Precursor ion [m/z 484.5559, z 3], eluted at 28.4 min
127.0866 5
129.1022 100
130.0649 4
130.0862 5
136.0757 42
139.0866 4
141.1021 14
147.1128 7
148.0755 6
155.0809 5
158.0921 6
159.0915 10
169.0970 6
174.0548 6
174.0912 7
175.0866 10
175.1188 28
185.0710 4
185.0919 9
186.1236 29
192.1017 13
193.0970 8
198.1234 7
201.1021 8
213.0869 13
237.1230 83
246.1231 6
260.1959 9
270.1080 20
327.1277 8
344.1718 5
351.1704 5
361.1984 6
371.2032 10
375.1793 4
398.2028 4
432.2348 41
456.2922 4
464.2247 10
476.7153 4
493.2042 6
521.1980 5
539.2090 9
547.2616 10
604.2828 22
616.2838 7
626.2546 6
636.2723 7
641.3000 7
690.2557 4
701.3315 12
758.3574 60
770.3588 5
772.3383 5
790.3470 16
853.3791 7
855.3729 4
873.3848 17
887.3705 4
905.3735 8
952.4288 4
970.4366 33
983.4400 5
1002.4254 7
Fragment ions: none
Best hit: no peptide assigned
Neutral mass: 1450.646 Da

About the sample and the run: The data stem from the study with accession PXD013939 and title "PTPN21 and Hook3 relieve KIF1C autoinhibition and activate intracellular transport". Species of origin: Homo sapiens. Sample conditions: material: purified recombinant KIF1C-GFP with PTPN21 FERM domain; treatment: PTPN21 FERM domain; salt: 150 mM NaCl. Digested with trypsin. Spectrometer: Orbitrap Fusion.